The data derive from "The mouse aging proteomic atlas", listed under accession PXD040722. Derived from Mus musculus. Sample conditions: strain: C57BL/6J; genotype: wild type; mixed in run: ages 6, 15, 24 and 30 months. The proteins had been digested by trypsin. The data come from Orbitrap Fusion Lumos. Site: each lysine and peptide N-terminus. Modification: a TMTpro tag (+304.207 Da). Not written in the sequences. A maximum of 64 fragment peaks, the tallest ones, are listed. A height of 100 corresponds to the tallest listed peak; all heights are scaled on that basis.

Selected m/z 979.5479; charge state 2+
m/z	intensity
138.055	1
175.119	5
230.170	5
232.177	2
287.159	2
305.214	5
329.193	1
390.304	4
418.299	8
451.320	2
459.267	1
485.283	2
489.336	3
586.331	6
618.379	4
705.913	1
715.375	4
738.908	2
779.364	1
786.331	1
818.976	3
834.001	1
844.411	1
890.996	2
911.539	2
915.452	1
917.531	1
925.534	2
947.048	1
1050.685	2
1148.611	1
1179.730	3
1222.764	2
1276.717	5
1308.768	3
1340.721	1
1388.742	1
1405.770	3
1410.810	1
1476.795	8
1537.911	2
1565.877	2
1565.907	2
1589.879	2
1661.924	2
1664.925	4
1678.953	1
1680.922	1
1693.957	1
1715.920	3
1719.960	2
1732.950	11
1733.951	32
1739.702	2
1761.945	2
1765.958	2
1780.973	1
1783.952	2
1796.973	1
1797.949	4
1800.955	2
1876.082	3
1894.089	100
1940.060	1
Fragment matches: 175.119 -> y1 +R, 1340.721 -> y9, 418.299 -> b1 +L, 489.336 -> b2 +A, 618.379 -> b3 +E, 1050.685 -> b4 +K, 1179.730 -> b5 +E, 1308.768 -> b6 +E, 1565.907 -> b9 +TGV, 818.976 -> b10++ +A, 329.193 -> y3-CH4SO, 485.283 -> y5-CH4SO, 586.331 -> y6-CH4SO, 715.375 -> y7-CH4SO, 844.411 -> y8-CH4SO, 1276.717 -> y9-CH4SO, 1405.770 -> y10-CH4SO, 1476.795 -> y11-CH4SO, 1765.958 -> b11-H2O, 390.304 -> a1, 1537.911 -> a9, 305.214 -> intact tag
Top hit: LAEKEETGVAM(ox)R
Confidence: 90%
Also possible: none
Monoisotopic mass: 1957.0800 Da
Mass error: +0.7 ppm
Intensity explained: 27%
Bonds covered: 9 of 11
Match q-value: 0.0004
From protein: Protein-glutamine gamma-glutamyltransferase 2 (Tgm2, P21981)
Species: Mus musculus
Precursor neutral mass: 1957.081 Da
Residues whose order the peaks leave open: T7-V9